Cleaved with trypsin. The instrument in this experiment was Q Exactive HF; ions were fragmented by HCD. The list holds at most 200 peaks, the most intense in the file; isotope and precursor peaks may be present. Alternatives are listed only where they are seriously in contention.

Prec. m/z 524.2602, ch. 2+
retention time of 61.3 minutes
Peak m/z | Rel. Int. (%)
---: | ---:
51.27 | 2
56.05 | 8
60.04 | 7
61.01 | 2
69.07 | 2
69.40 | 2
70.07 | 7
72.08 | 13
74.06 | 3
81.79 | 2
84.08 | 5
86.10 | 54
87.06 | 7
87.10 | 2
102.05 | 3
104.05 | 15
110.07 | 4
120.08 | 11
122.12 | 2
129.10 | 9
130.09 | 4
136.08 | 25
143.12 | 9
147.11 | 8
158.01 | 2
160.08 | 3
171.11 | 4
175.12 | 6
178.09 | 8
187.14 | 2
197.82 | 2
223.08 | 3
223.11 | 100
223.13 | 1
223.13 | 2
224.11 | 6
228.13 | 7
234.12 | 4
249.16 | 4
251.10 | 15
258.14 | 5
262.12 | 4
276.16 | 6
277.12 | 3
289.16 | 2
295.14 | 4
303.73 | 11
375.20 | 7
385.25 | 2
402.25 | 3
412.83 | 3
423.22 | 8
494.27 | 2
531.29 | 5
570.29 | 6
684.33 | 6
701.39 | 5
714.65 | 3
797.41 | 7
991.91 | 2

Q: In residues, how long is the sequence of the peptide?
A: 8 residues.

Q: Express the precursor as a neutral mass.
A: 1046.506 Da. Working: subtract the proton mass 1.00728 from the m/z, then multiply by 2.

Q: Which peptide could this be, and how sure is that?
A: SYLNFFEK - high

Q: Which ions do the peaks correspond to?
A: 60.04 a1, 84.08 K-NH3 immonium, 86.10 L/I immonium, 87.06 N immonium, 87.10 L/I immonium iso1, 102.05 E immonium, 120.08 F immonium, 129.10 y1-H2O, 130.09 y1-NH3, 136.08 Y immonium, 147.11 y1, 223.11 a2, 224.11 a2 iso1, 228.13 int LN, 234.12 int NF-CO, 251.10 b2, 258.14 y2-H2O, 262.12 int NF, 276.16 y2, 277.12 int FE, 295.14 int FF, 375.20 int LNF, 423.22 y3, 570.29 y4, 684.33 y5, 797.41 y6

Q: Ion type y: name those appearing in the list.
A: y1, y2, y3, y4, y5 and y6.

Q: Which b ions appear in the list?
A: b2.

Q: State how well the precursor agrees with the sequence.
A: The calculated m/z is 524.2609, so the error is -1.4 ppm.

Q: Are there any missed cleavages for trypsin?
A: No missed cleavages.